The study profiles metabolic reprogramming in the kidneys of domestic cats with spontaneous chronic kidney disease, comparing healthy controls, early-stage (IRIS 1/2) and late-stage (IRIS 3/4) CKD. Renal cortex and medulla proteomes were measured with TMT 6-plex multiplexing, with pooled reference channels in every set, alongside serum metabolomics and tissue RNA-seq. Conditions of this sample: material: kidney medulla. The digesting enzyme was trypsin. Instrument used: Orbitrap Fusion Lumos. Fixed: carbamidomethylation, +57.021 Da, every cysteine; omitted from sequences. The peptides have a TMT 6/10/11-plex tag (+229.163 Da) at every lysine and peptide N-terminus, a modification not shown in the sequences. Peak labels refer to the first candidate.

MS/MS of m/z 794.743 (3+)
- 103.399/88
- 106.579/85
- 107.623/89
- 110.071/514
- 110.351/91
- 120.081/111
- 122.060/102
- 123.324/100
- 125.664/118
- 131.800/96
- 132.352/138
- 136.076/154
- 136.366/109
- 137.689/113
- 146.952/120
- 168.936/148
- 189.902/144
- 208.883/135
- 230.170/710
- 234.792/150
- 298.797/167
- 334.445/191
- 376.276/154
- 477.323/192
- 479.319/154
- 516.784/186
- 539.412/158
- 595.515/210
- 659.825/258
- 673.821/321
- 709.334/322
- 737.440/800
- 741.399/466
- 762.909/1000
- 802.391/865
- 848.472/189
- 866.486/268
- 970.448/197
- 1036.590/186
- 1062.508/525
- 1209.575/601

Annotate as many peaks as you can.
y1	376.276
y2	477.323
y4	737.440
y5	866.486
y7	1036.590
b6	802.391
b8	1062.508
b9	1209.575
b10^2	673.821
b11^2	709.334
y5-H2O	848.472
immonium H	110.071
immonium F	120.081
immonium Y	136.076
whole tag	230.170

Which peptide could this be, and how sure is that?
SQNGGEPYFHAVEPYTK
Posterior probability: 0.99

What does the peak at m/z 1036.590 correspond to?
Peak m/z 1036.590 -> y7: the last 7 residues (AVEPYTK), charge 1+.